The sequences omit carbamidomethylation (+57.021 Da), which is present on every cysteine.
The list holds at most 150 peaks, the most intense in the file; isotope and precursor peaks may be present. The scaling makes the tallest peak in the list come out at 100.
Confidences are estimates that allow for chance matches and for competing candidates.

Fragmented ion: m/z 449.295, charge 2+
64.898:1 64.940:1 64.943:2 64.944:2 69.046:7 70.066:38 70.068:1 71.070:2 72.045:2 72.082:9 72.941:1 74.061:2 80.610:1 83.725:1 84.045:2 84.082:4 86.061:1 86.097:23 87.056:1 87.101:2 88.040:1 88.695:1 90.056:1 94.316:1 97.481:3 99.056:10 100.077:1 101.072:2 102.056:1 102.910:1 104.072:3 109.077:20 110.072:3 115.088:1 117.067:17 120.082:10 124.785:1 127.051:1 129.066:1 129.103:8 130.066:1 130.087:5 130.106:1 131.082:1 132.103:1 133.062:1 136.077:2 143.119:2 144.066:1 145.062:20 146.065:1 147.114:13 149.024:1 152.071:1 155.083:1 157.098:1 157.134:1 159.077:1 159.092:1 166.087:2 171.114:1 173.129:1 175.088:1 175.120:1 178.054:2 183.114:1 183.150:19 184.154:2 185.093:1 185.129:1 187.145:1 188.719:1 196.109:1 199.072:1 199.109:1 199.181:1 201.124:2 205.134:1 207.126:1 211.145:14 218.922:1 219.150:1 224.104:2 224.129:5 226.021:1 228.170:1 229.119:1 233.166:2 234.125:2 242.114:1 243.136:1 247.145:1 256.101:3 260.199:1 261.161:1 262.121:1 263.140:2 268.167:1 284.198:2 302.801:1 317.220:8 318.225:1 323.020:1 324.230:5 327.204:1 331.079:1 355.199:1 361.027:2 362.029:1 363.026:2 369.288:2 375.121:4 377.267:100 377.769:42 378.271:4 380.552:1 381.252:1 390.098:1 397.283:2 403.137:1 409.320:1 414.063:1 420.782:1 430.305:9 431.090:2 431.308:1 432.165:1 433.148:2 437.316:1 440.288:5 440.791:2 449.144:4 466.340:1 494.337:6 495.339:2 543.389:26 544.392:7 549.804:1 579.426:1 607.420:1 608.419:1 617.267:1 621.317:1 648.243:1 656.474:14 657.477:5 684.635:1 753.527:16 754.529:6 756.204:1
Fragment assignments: 147.11 [y1 +K]; 260.20 [y2 +I]; 317.22 [y3 +G]; 430.31 [y4 +I]; 543.39 [y5 +L]; 656.47 [y6 +L]; 753.53 [y7 +P]; 377.27 [y7++]; 420.78 [y8++ +S]; 145.06 [b2 +GS]; 242.11 [b3 +P]; 355.20 [b4 +L]; 129.10 [y1-H2O]; 130.09 [y1-NH3]; 127.05 [b2-H2O]; 224.10 [b3-H2O]; 117.07 [a2]; 327.20 [a4]; 440.29 [p-H2O++]; 143.12 [IG-CO internal]; 157.10 [SP-CO internal]; 171.11 [IG internal]; 183.15 [PL-CO internal]; 185.09 [SP internal]; 211.15 [PL internal]; 284.20 [LIG internal]; 324.23 [PLL internal]; 397.28 [LLIG internal]; 437.32 [PLLI internal]; 494.34 [PLLIG internal]; 607.42 [PLLIGI internal]; 70.07 [imm. P]; 84.08 [imm. K-NH3]; 86.10 [imm. L/I]; 71.07 [imm. P iso1]; 87.10 [imm. L/I iso1]; 130.11 [y1-H2O iso1]; 146.07 [b2 iso1]; 184.15 [PL-CO internal iso1]; 318.23 [y3 iso1]; 377.77 [y7++ iso1]; 378.27 [y7++ iso2]; 431.31 [y4 iso1]; 440.79 [p-H2O++ iso1]; 495.34 [PLLIG internal iso1]; 544.39 [y5 iso1]; 608.42 [PLLIGI internal iso1]; 657.48 [y6 iso1]; 754.53 [y7 iso1]
Candidate: GSPLLIGIK
How sure: 99%
Lower-ranked matches: none found
Theoretical neutral mass: 896.5695 Da
Intensity explained: 71%
Bonds covered: 8 of 8
Neutral mass: 896.575 Da
Stretches of unproven order: none

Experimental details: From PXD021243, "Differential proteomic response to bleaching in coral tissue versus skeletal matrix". Conditions of this sample: organism: Montipora capitata; material: skeletal matrix; treatment: non-bleached. Proteolysis was carried out with trypsin. Measured on Q Exactive (HCD).